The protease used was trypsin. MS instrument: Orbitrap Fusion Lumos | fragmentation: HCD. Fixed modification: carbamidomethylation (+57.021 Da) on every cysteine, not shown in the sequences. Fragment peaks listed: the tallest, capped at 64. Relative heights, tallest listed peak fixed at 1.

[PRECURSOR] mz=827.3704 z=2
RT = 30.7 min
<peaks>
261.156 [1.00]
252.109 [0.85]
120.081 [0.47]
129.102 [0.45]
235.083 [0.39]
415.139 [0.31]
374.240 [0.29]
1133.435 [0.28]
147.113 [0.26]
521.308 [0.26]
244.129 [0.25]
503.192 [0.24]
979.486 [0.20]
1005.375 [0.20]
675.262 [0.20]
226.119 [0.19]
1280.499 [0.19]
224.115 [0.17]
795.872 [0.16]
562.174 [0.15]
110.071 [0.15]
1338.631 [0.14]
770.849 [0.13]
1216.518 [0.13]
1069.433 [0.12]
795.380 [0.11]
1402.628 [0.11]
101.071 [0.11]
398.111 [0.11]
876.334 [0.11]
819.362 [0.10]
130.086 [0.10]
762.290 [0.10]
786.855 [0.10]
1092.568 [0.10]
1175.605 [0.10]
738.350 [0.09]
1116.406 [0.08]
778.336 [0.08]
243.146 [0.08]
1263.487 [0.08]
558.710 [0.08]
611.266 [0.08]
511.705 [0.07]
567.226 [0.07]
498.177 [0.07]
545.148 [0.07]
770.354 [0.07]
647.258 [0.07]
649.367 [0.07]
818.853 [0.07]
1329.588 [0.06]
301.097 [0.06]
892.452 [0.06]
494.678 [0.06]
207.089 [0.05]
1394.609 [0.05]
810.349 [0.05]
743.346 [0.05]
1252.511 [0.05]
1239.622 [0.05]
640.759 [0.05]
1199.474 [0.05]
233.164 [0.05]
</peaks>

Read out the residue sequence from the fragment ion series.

The precursor's neutral mass is 1652.726 Da, given m/z 827.3704 and charge 2+.

From a start of water plus a proton (19.018), the y ions read from the C-terminal end:
y1 147.113: +128.095 = K
y2 261.156: +114.043 = N
y3 374.240: +113.084 = L/I
y4 521.308: +147.068 = F
y5 649.367: +128.059 = Q
y7 892.452: +243.085 = a gap (could be D + Q, or E + N, or G + W, in either order)
y8 979.486: +87.034 = S
y9 1092.568: +113.082 = L/I
y? 1402.628: +310.060 = an open gap
What remains between the final y ion and the whole peptide (MH+)? 251.11 = a gap (could be H + N, in either order)

b ions in order from the N-terminus, measured from a proton (1.007):
b2 252.109: +251.102 = a gap (could be H + N, in either order)
b3 415.139: +163.030 = M(+31.99)
b4 562.174: +147.035 = M(+15.99)
b5 675.262: +113.088 = L/I
b6 762.290: +87.028 = S
b7 876.334: +114.044 = N
b8 1005.375: +129.041 = E
b9 1133.435: +128.060 = Q
b10 1280.499: +147.064 = F
Step from the last b ion to MH+ less water: 355.22 = an open gap

What the steps support is <gap 251.102>M(diox)M(ox)LSNEQFLNK; they leave the rest open. Each L may be isoleucine.

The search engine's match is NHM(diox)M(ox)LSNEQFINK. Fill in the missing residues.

NH accounts for the 251.102 gap (calc. 251.102).
Calculated mass 1652.729 Da; observed 1652.726 Da.

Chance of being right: 0.90
Peak annotations: 261.156 -> y2 | 252.109 -> b2 | 120.081 -> imm(F) | 129.102 -> y1-H2O | 235.083 -> b2-NH3 | 415.139 -> b3 | 374.240 -> y3 | 1133.435 -> b9 | 147.113 -> y1 | 521.308 -> y4 | 244.129 -> y2-NH3 | 503.192 -> b8++ | 979.486 -> y8 | 1005.375 -> b8 | 675.262 -> b5 | 1280.499 -> b10 | 224.115 -> a2 | 562.174 -> b4 | 110.071 -> imm(H) | 1338.631 -> y11-CH4SO | 1069.433 -> b9-CH4SO | 1402.628 -> y11 | 101.071 -> imm(Q) | 398.111 -> b3-NH3 | 876.334 -> b7 | 130.086 -> y1-NH3 | 762.290 -> b6 | 1092.568 -> y9 | 1175.605 -> y10-CH4SO | 738.350 -> y12-CH4SO++ | 1116.406 -> b9-NH3 | 243.146 -> y2-H2O | 1263.487 -> b10-NH3 | 558.710 -> b9-NH3++ | 567.226 -> b9++ | 498.177 -> b4-CH4SO | 545.148 -> b4-NH3 | 770.354 -> y12++ | 649.367 -> y5 | 818.853 -> precursor-NH3++ | 1329.588 -> b11-CH4SO | 301.097 -> internal-HM(diox) | 892.452 -> y7 | 494.678 -> b8-NH3++ | 1252.511 -> a10 | 640.759 -> b10++